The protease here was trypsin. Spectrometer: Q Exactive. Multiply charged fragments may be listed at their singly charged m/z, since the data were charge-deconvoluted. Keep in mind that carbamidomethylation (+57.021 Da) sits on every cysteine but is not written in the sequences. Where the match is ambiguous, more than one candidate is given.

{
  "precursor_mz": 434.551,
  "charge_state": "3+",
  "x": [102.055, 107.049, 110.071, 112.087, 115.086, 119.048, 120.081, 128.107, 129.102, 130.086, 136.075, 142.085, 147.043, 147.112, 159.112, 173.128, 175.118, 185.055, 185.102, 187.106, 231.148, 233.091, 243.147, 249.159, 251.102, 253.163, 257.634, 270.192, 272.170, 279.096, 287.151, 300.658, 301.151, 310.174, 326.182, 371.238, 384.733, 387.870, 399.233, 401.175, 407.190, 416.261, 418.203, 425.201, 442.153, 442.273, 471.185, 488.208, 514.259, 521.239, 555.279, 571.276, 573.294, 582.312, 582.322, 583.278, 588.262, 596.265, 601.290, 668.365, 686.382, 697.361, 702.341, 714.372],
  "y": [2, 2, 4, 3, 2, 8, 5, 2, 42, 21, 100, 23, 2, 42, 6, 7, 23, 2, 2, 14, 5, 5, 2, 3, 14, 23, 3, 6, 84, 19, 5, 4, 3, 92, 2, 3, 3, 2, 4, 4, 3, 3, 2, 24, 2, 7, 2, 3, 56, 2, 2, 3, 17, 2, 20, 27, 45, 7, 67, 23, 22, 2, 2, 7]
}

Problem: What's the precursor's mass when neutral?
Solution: Subtract 1.00728 from the m/z and multiply the result by 3: 1300.631 Da.

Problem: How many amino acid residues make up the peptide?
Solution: Peptide length = 10 residues.

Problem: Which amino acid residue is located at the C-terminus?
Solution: It is lysine (K).

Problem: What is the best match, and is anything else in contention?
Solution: LREDSLYDYK
Assignment confidence: 0.99

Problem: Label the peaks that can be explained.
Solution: y1 at 147.112, y2 at 310.174, y3 at 425.201, y4 at 588.262, b2 at 270.192, b3 at 399.233, b4 at 514.259, b4(2+) at 257.634, b5 at 601.290, b5(2+) at 301.151, b6 at 714.372, y1-H2O at 129.102, y1-NH3 at 130.086, y3-H2O at 407.190, b2-NH3 at 253.163, b5-H2O at 583.278, a3 at 371.238, a5 at 573.294, a6 at 686.382, YD-CO internal at 251.102, YD internal at 279.096, RED internal at 401.175, REDS internal at 488.208, immonium E at 102.055, immonium R-NH3 at 112.087, immonium Y at 136.075